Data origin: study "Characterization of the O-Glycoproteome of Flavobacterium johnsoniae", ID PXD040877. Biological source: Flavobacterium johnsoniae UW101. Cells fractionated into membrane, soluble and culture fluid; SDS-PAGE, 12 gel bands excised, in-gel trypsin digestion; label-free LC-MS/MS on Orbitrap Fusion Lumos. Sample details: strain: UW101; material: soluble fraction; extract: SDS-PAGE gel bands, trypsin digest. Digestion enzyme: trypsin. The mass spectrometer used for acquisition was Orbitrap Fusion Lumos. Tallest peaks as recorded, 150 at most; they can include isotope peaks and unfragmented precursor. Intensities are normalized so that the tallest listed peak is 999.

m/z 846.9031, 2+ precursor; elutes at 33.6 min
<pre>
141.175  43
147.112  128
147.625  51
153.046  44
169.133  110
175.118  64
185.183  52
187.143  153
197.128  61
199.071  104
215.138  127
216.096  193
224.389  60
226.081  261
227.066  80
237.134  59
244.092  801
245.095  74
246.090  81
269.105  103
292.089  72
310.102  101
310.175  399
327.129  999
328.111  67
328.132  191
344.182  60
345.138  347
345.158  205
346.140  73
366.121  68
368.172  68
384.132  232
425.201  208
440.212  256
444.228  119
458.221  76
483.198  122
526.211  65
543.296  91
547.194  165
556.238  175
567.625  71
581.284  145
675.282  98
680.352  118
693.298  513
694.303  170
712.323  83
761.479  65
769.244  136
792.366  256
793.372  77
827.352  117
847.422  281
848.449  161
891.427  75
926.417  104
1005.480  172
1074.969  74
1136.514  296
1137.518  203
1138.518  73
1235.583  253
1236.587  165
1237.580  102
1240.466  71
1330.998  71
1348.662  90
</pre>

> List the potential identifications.
NETIVMNVVHMDYK
Assignment confidence: 99%

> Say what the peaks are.
147.11 [y1 +K] | 310.18 [y2 +Y] | 425.20 [y3 +D] | 556.24 [y4 +M] | 693.30 [y5 +H] | 792.37 [y6 +V] | 891.43 [y7 +V] | 1005.48 [y8 +N] | 1136.51 [y9 +M] | 1235.58 [y10 +V] | 1348.66 [y11 +I] | 244.09 [b2 +NE] | 345.14 [b3 +T] | 458.22 [b4 +I] | 675.28 [y5-H2O] | 226.08 [b2-H2O] | 227.07 [b2-NH3] | 327.13 [b3-H2O] | 328.11 [b3-NH3] | 440.21 [b4-H2O] | 216.10 [a2] | 187.14 [TI-CO internal] | 197.13 [TI-H2O internal] | 215.14 [TI internal] | 237.13 [VH internal] | 246.09 [MN internal] | 269.11 [HM internal] | 344.18 [ETI internal] | 345.16 [VMN internal] | 368.17 [VHM internal] | 384.13 [HMD internal] | 444.23 [VMNV internal] | 483.20 [VHMD internal] | 547.19 [HMDY internal] | 245.10 [b2 isotope] | 328.13 [b3-H2O isotope] | 346.14 [b3 isotope] | 694.30 [y5 isotope] | 793.37 [y6 isotope] | 1137.52 [y9 isotope] | 1138.52 [y9 2nd isotope] | 1236.59 [y10 isotope] | 1237.58 [y10 2nd isotope]

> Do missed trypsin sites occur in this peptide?
Zero missed sites.

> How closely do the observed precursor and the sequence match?
The calculated m/z comes out at 846.9078, for an error of -5.6 ppm.